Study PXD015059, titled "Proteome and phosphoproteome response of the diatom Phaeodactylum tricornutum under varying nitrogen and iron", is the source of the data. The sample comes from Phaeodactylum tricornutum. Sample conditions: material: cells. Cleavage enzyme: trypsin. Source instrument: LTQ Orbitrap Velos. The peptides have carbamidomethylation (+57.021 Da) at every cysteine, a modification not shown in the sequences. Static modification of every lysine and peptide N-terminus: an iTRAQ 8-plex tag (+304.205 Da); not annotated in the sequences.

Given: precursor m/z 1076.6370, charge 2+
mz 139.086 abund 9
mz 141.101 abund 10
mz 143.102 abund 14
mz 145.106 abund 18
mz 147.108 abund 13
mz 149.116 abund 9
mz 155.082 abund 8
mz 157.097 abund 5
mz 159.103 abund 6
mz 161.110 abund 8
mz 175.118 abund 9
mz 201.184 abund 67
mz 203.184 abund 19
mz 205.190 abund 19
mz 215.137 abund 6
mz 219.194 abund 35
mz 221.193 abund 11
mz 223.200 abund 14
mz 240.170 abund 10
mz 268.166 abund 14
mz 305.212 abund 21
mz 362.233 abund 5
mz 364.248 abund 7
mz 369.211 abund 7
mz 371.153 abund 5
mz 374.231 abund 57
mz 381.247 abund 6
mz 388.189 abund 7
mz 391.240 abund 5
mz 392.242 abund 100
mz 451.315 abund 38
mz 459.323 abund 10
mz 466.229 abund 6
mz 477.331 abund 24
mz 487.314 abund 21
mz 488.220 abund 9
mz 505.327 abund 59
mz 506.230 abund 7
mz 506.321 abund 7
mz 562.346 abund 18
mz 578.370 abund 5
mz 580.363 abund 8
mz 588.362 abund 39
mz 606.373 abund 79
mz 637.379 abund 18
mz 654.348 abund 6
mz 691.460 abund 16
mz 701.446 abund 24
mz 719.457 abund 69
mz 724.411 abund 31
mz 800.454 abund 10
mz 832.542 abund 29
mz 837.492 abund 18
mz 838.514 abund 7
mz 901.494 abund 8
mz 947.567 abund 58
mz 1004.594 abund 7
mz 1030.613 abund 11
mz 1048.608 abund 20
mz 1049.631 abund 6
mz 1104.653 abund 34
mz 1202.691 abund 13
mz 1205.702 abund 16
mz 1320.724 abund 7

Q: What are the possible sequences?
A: SITLIDTPGILSGEK (0.99)

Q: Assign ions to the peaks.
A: 392.242 (b1); 606.373 (b3); 719.457 (b4); 505.327 (b2); 947.567 (b6); 588.362 (b3-H2O); 451.315 (y1); 1104.653 (y8); 724.411 (y4); 832.542 (b5); 701.446 (b4-H2O); 477.331 (a2); 305.212 (whole tag); 487.314 (b2-H2O); 1048.608 (b7); 837.492 (y5); 637.379 (y3); 562.346 (y2-H2O); 691.460 (a4); 1205.702 (y9); 268.166 (internal-PGI); 1202.691 (b9); 1030.613 (b7-H2O); 580.363 (y2); 155.082 (internal-PG); 364.248 (a1); 1320.724 (y10); 369.211 (internal-TPGI); 215.137 (internal-IT); 381.247 (internal-PGIL); 371.153 (internal-DTPG)